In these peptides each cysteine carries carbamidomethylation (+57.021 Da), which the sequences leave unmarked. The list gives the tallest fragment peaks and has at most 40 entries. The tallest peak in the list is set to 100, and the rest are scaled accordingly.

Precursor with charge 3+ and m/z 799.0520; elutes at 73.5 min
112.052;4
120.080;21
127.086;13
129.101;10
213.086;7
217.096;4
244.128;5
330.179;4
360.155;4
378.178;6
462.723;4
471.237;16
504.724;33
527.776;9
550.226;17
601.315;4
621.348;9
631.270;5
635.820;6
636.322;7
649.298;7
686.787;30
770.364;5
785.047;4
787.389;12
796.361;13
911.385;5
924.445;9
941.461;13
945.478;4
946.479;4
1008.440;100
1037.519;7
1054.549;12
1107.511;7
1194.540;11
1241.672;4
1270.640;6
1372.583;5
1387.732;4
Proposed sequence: KDPQETAK(+43.01)LFSVPDFVGDACK [high, 90%]
Mods: carbamylation on K8; Monoisotopic mass: 2394.1526 Da; Precursor error: -7.7 ppm; Bond coverage: 12 of 20; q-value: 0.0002; Protein match: Major vault protein (MVP, Q14764); Location: 553-573; Taxon: Homo sapiens; Measured neutral mass: 2394.134 Da
Assignments: y3 378.178; y5 550.226; y6 649.298; y7 796.361; y8 911.385; y9 1008.440; y9^2+ 504.724; y10 1107.511; y11 1194.540; b2 244.128; b7 770.364; b8 941.461; b8^2+ 471.237; b9 1054.549; b9^2+ 527.776; b10^2+ 601.315; y1-18 129.101; b8-17 924.445; b8-17^2+ 462.723; b9-17 1037.519; b11-18 1270.640; b11-18^2+ 635.820; b11-17^2+ 636.322; internal DP 213.086; internal PDF 360.155; internal PDFVGD 631.270; Imm-F 120.080

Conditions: The sample was obtained from Homo sapiens. The sample: material: colon biopsy tissue; clinical group: severe ulcerative colitis; treatment: none (no infliximab history). Enzyme: trypsin. Spectra were recorded on Orbitrap Exploris 480 using HCD fragmentation.